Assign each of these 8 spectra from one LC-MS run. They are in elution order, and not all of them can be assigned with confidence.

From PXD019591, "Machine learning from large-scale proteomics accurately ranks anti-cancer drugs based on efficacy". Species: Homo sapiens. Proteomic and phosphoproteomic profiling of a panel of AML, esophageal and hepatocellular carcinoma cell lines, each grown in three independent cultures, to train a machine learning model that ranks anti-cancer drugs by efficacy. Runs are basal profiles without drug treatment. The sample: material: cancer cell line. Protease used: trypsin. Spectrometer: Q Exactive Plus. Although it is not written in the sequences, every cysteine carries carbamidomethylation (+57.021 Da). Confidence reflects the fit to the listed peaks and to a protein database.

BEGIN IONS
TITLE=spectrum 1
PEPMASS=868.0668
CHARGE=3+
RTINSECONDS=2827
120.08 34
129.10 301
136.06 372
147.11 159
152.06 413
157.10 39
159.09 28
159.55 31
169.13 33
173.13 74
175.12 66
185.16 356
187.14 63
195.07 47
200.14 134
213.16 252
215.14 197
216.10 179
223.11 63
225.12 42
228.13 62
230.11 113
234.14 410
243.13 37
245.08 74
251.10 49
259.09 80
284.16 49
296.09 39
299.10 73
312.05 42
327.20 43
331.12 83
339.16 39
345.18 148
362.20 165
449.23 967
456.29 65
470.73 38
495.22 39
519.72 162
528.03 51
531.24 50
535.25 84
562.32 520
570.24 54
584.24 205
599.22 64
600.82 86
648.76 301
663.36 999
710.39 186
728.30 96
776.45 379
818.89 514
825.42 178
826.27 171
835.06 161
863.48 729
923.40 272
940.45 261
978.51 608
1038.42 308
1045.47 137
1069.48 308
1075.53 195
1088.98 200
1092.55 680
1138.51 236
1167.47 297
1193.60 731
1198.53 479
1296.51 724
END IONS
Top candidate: VLSRNS[Phospho]ADDEELTNDSLTLSQSK
Match probability: 85%
Close rivals: VLS[Phospho]RNSADDEELTNDSLTLSQSK (prob. 10%)
Calculated monoisotopic mass: 2601.1807 Da; Backbone bonds with an ion: 17 of 22; Measured neutral mass: 2601.179 Da
Labelled peaks for the leading candidate: 129.10 -> y(1)-H2O; 147.11 -> y(1); 185.16 -> a(2); 187.14 -> int. LT-CO; 213.16 -> b(2); 215.14 -> int. LT; 216.10 -> int. TN; 225.12 -> y(4)++; 234.14 -> y(2); 243.13 -> int. EL; 245.08 -> int. DE; 259.09 -> int. EE; 331.12 -> int. TND; 345.18 -> y(3)-NH3; 362.20 -> y(3); 449.23 -> y(4); 456.29 -> b(4); 470.73 -> b(9)-H3PO4++; 519.72 -> b(9)++; 535.25 -> b(10)-H3PO4++; 562.32 -> y(5); 584.24 -> b(10)++; 648.76 -> b(11)++; 663.36 -> y(6); 710.39 -> b(7)-H3PO4; 776.45 -> y(7); 825.42 -> b(8)-H3PO4; 863.48 -> y(8); 923.40 -> b(8); 940.45 -> b(9)-H3PO4; 978.51 -> y(9); 1038.42 -> b(9); 1069.48 -> b(10)-H3PO4; 1075.53 -> y(10)-NH3; 1092.55 -> y(10); 1167.47 -> b(10); 1193.60 -> y(11); 1198.53 -> b(11)-H3PO4; 1296.51 -> b(11)

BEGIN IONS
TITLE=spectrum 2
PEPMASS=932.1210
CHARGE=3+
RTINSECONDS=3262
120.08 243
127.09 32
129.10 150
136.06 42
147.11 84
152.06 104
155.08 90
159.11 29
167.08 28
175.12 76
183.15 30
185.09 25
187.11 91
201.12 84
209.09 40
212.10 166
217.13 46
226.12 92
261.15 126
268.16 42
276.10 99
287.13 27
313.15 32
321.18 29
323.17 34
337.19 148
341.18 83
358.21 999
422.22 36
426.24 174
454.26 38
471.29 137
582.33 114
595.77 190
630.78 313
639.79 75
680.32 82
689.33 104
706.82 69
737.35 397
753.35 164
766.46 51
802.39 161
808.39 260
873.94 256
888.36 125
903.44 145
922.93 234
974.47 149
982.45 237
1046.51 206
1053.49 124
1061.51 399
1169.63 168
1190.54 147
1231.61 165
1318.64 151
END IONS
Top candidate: EVSSRPST[Phospho]PGLSVVSGISATSEDIPNK
Match probability: 30%
Close rivals: EVSSRPS[Phospho]TPGLSVVSGISATSEDIPNK (prob. 20%); EVSS[Phospho]RPSTPGLSVVSGISATSEDIPNK (prob. 15%); EVS[Phospho]SRPSTPGLSVVSGISATSEDIPNK (prob. 15%); something unlisted (prob. 20%)
Measured neutral mass: 2793.341 Da
Labelled peaks for the leading candidate: 127.09 -> int. PG-CO; 129.10 -> y(1)-H2O; 147.11 -> y(1); 155.08 -> int. PG; 159.11 -> int. VS-CO; 167.08 -> int. PS-H2O; 185.09 -> int. PS; 187.11 -> int. VS; 201.12 -> a(2); 212.10 -> int. PN; 261.15 -> y(2); 268.16 -> int. PGL; 341.18 -> y(3)-NH3; 358.21 -> y(3); 454.26 -> y(4)-NH3; 471.29 -> y(4); 630.78 -> b(12)-H2O++; 639.79 -> b(12)++; 680.32 -> b(13)-H2O++; 689.33 -> b(13)++; 802.39 -> y(7); 903.44 -> y(8); 974.47 -> y(9); 1061.51 -> y(10); 1231.61 -> y(12); 1318.64 -> y(13)

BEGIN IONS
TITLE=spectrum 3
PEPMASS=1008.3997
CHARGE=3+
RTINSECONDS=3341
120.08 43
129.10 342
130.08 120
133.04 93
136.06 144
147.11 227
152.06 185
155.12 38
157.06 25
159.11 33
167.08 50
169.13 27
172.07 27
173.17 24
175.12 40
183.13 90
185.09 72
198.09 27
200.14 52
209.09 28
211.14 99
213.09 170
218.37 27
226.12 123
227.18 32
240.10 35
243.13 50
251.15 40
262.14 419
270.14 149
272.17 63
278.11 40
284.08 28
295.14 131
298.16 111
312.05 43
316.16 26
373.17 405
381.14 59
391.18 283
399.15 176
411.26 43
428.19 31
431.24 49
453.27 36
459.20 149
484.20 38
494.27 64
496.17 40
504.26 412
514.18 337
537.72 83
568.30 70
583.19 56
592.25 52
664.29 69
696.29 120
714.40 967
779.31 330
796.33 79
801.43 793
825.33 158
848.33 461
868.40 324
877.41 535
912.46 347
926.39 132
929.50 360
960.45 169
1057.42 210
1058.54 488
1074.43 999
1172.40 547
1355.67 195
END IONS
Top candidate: KGFNGCDS[Phospho]PEPDGEDS[Phospho]LEQSPLLEDK
Match probability: 99%
Calculated monoisotopic mass: 3022.1828 Da; Backbone bonds with an ion: 10 of 25; Measured neutral mass: 3022.177 Da
Labelled peaks: 120.08 -> immonium F; 129.10 -> y(1)-H2O; 130.08 -> y(1)-NH3; 133.04 -> immonium C(cam); 147.11 -> y(1); 167.08 -> int. SP-H2O; 172.07 -> int. NG; 185.09 -> int. SP; 211.14 -> int. PL; 213.09 -> int. PD; 227.18 -> int. LL; 243.13 -> int. LE; 262.14 -> y(2); 316.16 -> b(3)-NH3; 373.17 -> y(3)-H2O; 391.18 -> y(3); 399.15 -> int. EPDG; 411.26 -> int. SPLL; 453.27 -> int. PLLE; 514.18 -> int. PDGED; 537.72 -> b(10)-H3PO4++; 568.30 -> int. PLLED; 664.29 -> b(6); 714.40 -> y(6); 779.31 -> b(7); 801.43 -> y(7); 848.33 -> b(8)-H3PO4; 877.41 -> y(16)-H3PO4++; 912.46 -> y(8)-NH3; 926.39 -> y(16)++; 929.50 -> y(8); 1058.54 -> y(9); 1074.43 -> b(10)-H3PO4; 1172.40 -> b(10); 1355.67 -> y(12)-H3PO4

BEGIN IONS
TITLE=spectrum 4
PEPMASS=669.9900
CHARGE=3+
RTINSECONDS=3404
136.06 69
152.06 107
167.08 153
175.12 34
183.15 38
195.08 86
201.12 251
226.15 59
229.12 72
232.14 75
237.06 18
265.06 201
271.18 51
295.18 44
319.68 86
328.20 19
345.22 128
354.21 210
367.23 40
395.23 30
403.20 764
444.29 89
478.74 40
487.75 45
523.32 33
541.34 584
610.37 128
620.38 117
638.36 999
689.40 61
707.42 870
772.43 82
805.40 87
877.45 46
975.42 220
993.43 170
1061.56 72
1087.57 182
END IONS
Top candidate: DLSTS[Phospho]PKPSPIPS[Phospho]PVLGR
Match probability: 55%
Close rivals: DLS[Phospho]TSPKPSPIPS[Phospho]PVLGR (prob. 25%); DLST[Phospho]SPKPSPIPS[Phospho]PVLGR (prob. 15%)
Measured neutral mass: 2006.948 Da
Labelled peaks for the leading candidate: 175.12 -> y(1); 201.12 -> a(2); 226.15 -> int. PK; 229.12 -> b(2); 232.14 -> y(2); 237.06 -> int. S[Phospho]P-CO; 265.06 -> int. S[Phospho]P; 271.18 -> y(5)++; 328.20 -> y(3)-NH3; 345.22 -> y(3); 354.21 -> y(7)-H3PO4++; 367.23 -> int. PVLG; 395.23 -> int. PSPI; 403.20 -> y(7)++; 444.29 -> y(4); 541.34 -> y(5); 610.37 -> y(6)-H3PO4; 620.38 -> int. PKPSPI; 707.42 -> y(7)-H3PO4; 805.40 -> y(7); 975.42 -> b(9)-H2O; 993.43 -> b(9)

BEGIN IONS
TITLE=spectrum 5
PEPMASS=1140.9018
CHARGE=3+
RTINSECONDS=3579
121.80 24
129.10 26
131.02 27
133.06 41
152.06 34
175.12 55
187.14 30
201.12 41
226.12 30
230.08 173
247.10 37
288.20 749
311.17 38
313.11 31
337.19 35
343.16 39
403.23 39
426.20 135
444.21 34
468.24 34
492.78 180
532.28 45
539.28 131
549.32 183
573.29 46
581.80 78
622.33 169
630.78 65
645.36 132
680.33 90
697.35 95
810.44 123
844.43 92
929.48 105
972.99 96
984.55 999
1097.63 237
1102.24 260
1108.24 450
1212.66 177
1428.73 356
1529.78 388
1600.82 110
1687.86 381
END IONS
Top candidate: EVSSRPST[Phospho]PGLSVVSGISATSEDIPNKIEDLR
Match probability: 25%
Close rivals: EVSS[Phospho]RPSTPGLSVVSGISATSEDIPNKIEDLR (prob. 20%); EVSSRPS[Phospho]TPGLSVVSGISATSEDIPNKIEDLR (prob. 15%); EVS[Phospho]SRPSTPGLSVVSGISATSEDIPNKIEDLR (prob. 15%); something unlisted (prob. 25%)
Measured neutral mass: 3419.684 Da
Labelled peaks for the leading candidate: 175.12 -> y(1); 201.12 -> a(2); 288.20 -> y(2); 403.23 -> y(3); 492.78 -> y(8)++; 532.28 -> y(4); 549.32 -> y(9)++; 630.78 -> b(12)-H2O++; 645.36 -> y(5); 680.33 -> b(13)-H2O++; 697.35 -> int. PNKIED; 844.43 -> y(15)++; 929.48 -> y(17)++; 972.99 -> y(18)++; 984.55 -> y(8); 1097.63 -> y(9); 1108.24 -> prec-H3PO4+++; 1212.66 -> y(10); 1428.73 -> y(12); 1529.78 -> y(13); 1600.82 -> y(14); 1687.86 -> y(15)

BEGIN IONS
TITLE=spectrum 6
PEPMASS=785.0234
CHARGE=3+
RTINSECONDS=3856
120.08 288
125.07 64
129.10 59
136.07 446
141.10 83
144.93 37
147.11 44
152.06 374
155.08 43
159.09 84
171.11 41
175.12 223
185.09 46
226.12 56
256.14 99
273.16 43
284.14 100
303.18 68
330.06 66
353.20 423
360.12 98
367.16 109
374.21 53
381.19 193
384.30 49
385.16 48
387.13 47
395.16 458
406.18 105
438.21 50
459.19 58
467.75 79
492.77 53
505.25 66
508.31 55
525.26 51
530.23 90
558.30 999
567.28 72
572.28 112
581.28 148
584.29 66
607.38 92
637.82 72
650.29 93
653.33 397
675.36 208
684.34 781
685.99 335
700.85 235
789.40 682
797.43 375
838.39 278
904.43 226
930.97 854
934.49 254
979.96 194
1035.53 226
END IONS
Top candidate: [Gln->pyro-Glu]-QDAPPWGSGVELTHLGS[Phospho]PSAQR
Match probability: 90%
Calculated monoisotopic mass: 2352.0536 Da; Backbone bonds with an ion: 7 of 21; Measured neutral mass: 2352.048 Da
Labelled peaks: 159.09 -> immonium W; 171.11 -> int. LG; 175.12 -> y(1); 185.09 -> int. PS; 256.14 -> int. PW-CO; 284.14 -> int. PW; 303.18 -> y(2); 367.16 -> a(4); 374.21 -> y(3); 381.19 -> int. PPW; 395.16 -> b(4); 438.21 -> int. PPWG; 467.75 -> y(9)-H3PO4++; 558.30 -> y(5); 584.29 -> int. PWGSGV; 684.34 -> y(7)-H3PO4; 685.99 -> y(19)+++; 789.40 -> y(16)-H3PO4++; 797.43 -> y(8)-H3PO4; 838.39 -> y(16)++; 930.97 -> y(18)-H3PO4++; 934.49 -> y(9)-H3PO4; 979.96 -> y(18)++; 1035.53 -> y(10)-H3PO4

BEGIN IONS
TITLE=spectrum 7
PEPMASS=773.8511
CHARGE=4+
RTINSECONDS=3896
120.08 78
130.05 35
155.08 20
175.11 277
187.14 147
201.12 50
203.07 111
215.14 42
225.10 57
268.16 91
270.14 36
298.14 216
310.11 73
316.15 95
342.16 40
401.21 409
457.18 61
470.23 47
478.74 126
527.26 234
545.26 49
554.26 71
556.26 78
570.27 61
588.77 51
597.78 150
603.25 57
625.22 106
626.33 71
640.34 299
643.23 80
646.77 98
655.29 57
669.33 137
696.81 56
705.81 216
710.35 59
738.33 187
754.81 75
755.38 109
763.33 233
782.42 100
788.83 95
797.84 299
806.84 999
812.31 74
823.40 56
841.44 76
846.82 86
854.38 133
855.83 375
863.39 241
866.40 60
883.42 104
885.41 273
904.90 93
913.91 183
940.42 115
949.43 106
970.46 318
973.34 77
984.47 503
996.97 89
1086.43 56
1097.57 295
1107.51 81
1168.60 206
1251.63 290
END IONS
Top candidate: DSLLDGHFVLATLSDTDSHSQDLGS[Phospho]PER
Match probability: 99%
Calculated monoisotopic mass: 3091.3772 Da; Backbone bonds with an ion: 14 of 27; Measured neutral mass: 3091.375 Da
Labelled peaks: 120.08 -> immonium F; 187.14 -> int. TL-CO; 201.12 -> int. SL; 203.07 -> b(2); 215.14 -> int. TL; 225.10 -> int. SH; 298.14 -> b(3)-H2O; 310.11 -> int. DGH; 316.15 -> b(3); 342.16 -> int. GHF; 401.21 -> y(3); 457.18 -> int. DGHF; 470.23 -> y(4)-H3PO4; 527.26 -> y(5)-H3PO4; 554.26 -> y(10)-H3PO4++; 597.78 -> y(11)-H3PO4++; 603.25 -> y(10)++; 625.22 -> y(5); 626.33 -> b(12)-H2O++; 640.34 -> y(6)-H3PO4; 646.77 -> y(11)++; 655.29 -> y(12)-H3PO4++; 705.81 -> y(13)-H3PO4++; 710.35 -> a(7); 738.33 -> b(7); 754.81 -> y(13)++; 755.38 -> y(7)-H3PO4; 763.33 -> y(14)-H3PO4++; 806.84 -> y(15)-H3PO4++; 812.31 -> y(14)++; 823.40 -> b(23)+++; 846.82 -> y(15)-H2O++; 855.83 -> y(15)++; 863.39 -> y(16)-H3PO4++; 883.42 -> y(8)-H3PO4; 885.41 -> b(8); 913.91 -> y(17)-H3PO4++; 949.43 -> y(18)-H3PO4++; 970.46 -> y(9)-H3PO4; 984.47 -> b(9); 1097.57 -> b(10); 1107.51 -> y(10)-H3PO4; 1168.60 -> b(11); 1251.63 -> b(12)-H2O

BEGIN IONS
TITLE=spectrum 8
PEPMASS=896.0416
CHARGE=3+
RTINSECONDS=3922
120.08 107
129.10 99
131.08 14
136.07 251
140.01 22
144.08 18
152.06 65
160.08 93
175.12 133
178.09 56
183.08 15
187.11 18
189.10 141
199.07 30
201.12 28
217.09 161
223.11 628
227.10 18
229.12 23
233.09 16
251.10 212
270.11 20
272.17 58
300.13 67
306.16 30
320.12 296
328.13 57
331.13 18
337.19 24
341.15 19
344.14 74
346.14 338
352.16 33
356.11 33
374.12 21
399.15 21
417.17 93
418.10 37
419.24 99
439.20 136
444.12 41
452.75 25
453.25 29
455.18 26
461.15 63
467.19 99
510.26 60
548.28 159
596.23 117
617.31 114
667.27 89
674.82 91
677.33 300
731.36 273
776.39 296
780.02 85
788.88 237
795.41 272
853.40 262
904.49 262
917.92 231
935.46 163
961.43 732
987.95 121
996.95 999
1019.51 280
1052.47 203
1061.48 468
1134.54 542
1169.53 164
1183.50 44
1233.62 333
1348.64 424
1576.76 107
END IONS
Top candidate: SYS[Phospho]FEASEEDLDVDDKVEELMR
Match probability: 99%
Calculated monoisotopic mass: 2685.1041 Da; Backbone bonds with an ion: 20 of 21; Measured neutral mass: 2685.103 Da
Labelled peaks: 120.08 -> immonium F; 175.12 -> y(1); 201.12 -> int. DL-CO; 223.11 -> a(2); 229.12 -> int. DL; 233.09 -> b(2)-H2O; 251.10 -> b(2); 306.16 -> y(2); 320.12 -> b(3)-H3PO4; 344.14 -> int. DLD; 356.11 -> int. EED-H2O; 374.12 -> int. EED; 418.10 -> b(3); 419.24 -> y(3); 452.75 -> y(7)++; 461.15 -> int. SEED; 467.19 -> b(4)-H3PO4; 510.26 -> y(8)++; 548.28 -> y(4); 596.23 -> b(5)-H3PO4; 617.31 -> y(10)++; 667.27 -> b(6)-H3PO4; 674.82 -> y(11)++; 677.33 -> y(5); 731.36 -> y(12)++; 776.39 -> y(6); 788.88 -> y(13)++; 853.40 -> y(14)++; 904.49 -> y(7); 917.92 -> y(15)++; 961.43 -> y(16)++; 987.95 -> y(17)-H2O++; 996.95 -> y(17)++; 1019.51 -> y(8); 1052.47 -> y(18)-H2O++; 1061.48 -> y(18)++; 1134.54 -> y(9); 1169.53 -> y(20)-H3PO4++; 1233.62 -> y(10); 1348.64 -> y(11); 1576.76 -> y(13)